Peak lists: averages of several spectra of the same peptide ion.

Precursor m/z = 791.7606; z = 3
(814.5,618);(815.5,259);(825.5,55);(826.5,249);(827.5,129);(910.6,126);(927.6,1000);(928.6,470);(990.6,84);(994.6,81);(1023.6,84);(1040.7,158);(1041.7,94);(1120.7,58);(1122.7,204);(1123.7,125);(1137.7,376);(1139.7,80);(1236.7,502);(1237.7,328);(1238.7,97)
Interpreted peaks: 814.5 is y7, 927.6 is y8, 1040.7 is y9, 1137.7 is y10, 826.5 is b7, 994.6 is b9, 1122.7 is b11, 1236.7 is b12, 910.6 is y8-NH3, 1120.7 is y10-NH3, 990.6 is y19-H2O++, 1023.6 is y9-NH3 or a10, 815.5 is y7 isotope, 827.5 is b7 isotope, 928.6 is y8 isotope, 1041.7 is y9 isotope, 1123.7 is b11 isotope, 1237.7 is b12 isotope
Sequence: VFELLHSPAGANPIINNSNLPR - 0.90
Mods: none; Elemental formula: C106H169N31O31; Theoretical neutral mass: 2372.2601 Da; Order not fixed by the main ion series: V1-S7, P8-A9, G10-A11, N16-R22

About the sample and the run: Sample source (organism): Zea mays. Fragmentation mode: HCD. Low-resolution MS/MS; allow 0.5 m/z on fragment masses.